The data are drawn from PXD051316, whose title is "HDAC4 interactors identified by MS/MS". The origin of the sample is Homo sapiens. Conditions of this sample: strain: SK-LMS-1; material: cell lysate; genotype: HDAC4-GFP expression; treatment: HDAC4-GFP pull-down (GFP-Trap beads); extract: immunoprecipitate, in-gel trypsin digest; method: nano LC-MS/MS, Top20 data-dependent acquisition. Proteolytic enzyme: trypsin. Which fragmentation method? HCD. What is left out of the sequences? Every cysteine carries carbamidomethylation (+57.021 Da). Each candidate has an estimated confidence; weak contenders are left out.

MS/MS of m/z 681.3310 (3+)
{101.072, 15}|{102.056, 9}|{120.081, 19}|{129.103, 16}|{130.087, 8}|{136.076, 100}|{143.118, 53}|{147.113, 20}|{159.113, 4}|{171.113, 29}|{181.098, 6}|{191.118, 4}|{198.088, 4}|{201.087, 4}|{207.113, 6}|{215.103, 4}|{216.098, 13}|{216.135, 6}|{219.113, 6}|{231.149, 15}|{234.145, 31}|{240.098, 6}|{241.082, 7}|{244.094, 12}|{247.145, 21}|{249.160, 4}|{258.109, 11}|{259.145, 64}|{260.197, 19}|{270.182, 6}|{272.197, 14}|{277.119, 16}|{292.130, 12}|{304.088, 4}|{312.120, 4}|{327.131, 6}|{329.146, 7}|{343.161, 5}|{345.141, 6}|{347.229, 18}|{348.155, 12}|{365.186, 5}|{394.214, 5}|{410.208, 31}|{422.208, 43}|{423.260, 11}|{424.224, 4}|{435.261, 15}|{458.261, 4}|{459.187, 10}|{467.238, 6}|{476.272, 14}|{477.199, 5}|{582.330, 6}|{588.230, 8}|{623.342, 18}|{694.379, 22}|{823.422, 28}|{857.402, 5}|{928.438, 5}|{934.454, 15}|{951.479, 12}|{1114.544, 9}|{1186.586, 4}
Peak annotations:
y1 +K: 147.113
y2 +S: 234.145
y3 +I: 347.229
y4 +E: 476.272
y5 +F: 623.342
y6 +A: 694.379
y7 +E: 823.422
y8 +Q: 951.479
y9 +Y: 1114.544
b2 +GI: 171.113
b3 +V: 270.182
b8: 857.402
b9 +A: 928.438
y1-18: 129.103
y1-17: 130.087
y2-18: 216.135
y4-18: 458.261
y8-17: 934.454
y8-18^2: 467.238
a2: 143.118
internal AF-28: 191.118
internal QS-18: 198.088
internal EA: 201.087
internal VD: 215.103
internal QS: 216.098
internal AF: 219.113
internal DQ: 244.094
internal Q[+0.9840]Q: 258.109
internal FE: 277.119
internal YQ: 292.130
internal QSQ[+0.9840]-18: 327.131
internal Q[+0.9840]QA: 329.146
internal VDQ: 343.161
internal QSQ[+0.9840]: 345.141
internal EAF: 348.155
internal EAFE: 477.199
imm Q: 101.072
imm E: 102.056
imm F: 120.081
imm Y: 136.076
Ranked matches:
- GIVDQSQ[+0.9840]QAYQEAFEISK: very low
- GIVDQSQQ[+0.9840]AYQEAFEISK: very low
- GIVDQ[+0.9840]SQQAYQEAFEISK: very low
The doubt is over which residue is modified.
Source protein: 14-3-3 protein zeta/delta (YWHAZ, P63104) | Residues: 140-157 | Species: Homo sapiens